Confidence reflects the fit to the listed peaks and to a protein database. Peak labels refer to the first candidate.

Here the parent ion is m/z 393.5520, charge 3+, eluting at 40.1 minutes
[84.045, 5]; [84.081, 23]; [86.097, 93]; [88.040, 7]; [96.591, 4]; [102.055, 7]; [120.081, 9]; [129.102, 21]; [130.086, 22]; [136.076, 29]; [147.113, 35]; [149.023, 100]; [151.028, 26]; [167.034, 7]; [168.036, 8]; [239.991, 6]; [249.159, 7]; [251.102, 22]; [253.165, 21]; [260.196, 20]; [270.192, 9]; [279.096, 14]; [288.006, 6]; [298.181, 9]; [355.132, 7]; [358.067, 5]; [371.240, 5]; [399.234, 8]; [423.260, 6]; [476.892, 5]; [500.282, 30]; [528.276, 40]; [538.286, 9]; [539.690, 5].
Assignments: y1 147.11 | y2 260.20 | y3 423.26 | y4 538.29 | b2 270.19 | b3 399.23 | b4 528.28 | y1-H2O 129.10 | y1-NH3 130.09 | b2-NH3 253.17 | a3 371.24 | a4 500.28 | int DY-CO 251.10 | int DY 279.10 | E-H2O immonium 84.05 | K-NH3 immonium 84.08 | L/I immonium 86.10 | D immonium 88.04 | E immonium 102.06 | Y immonium 136.08
Rank 1: LREELDYLK
P(correct): 0.99
Elemental formula: C53H87N13O17; Share of listed intensity explained: 68%; Cleavages seen: 7 of 8; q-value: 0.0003; Measured neutral mass: 1177.634 Da; Order taken from the database: L1-R2

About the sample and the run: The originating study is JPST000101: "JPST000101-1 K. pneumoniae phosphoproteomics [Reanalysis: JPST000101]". The biological source of the sample is Klebsiella pneumoniae. Sample details: extract: phosphopeptide enrichment. The enzyme used for digestion was trypsin. MS/MS acquired on TripleTOF 5600.